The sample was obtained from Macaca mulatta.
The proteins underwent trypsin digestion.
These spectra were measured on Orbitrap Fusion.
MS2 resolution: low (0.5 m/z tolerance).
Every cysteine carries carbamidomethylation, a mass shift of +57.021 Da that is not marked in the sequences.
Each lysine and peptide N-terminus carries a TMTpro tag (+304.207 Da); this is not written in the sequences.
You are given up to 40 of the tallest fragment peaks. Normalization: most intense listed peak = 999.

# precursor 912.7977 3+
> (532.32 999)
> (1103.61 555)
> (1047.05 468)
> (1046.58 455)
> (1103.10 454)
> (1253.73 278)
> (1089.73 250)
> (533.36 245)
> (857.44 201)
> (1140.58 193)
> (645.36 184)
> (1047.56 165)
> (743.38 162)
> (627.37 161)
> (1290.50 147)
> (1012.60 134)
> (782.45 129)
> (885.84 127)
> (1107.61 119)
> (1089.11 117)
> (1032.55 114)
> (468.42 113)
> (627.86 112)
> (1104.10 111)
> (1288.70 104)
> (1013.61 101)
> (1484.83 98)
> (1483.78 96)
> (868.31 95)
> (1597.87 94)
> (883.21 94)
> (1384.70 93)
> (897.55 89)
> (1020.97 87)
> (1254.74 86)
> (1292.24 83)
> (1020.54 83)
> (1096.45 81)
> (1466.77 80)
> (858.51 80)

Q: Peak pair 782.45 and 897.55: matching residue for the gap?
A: The separation is 115.10, consistent with aspartate (D) at residue mass 115.03.

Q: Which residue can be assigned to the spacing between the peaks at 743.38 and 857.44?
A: With a residue mass of 114.04, asparagine (N) matches the gap of 114.06.

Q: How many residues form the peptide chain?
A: Length: 20 residues.

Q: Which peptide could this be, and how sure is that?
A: YFQNYSYGGVIQDDHIPFLR
Estimated probability: 99%

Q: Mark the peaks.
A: 468.42 b(1)+, 532.32 y(4)+, 533.36 y(4)+ 13C, 627.37 y(10)++ or y(5)-H2O+, 645.36 y(5)+, 743.38 b(3)+, 782.45 y(6)+, 857.44 b(4)+, 858.51 b(4)+ 13C, 897.55 y(7)+, 1012.60 y(8)+, 1013.61 y(8)+ 13C, 1020.54 b(5)+, 1046.58 b(15)++, 1103.10 b(16)++, 1107.61 b(6)+, 1140.58 y(9)+, 1253.73 y(10)+, 1254.74 y(10)+ 13C, 1384.70 b(9)+, 1466.77 y(13)+, 1483.78 b(10)+, 1484.83 b(10)+ 13C

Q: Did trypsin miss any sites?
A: None.

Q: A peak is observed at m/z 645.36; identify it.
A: The annotation at m/z 645.36 is y(5)+, which stands for the last 5 residues (IPFLR), charge 1+.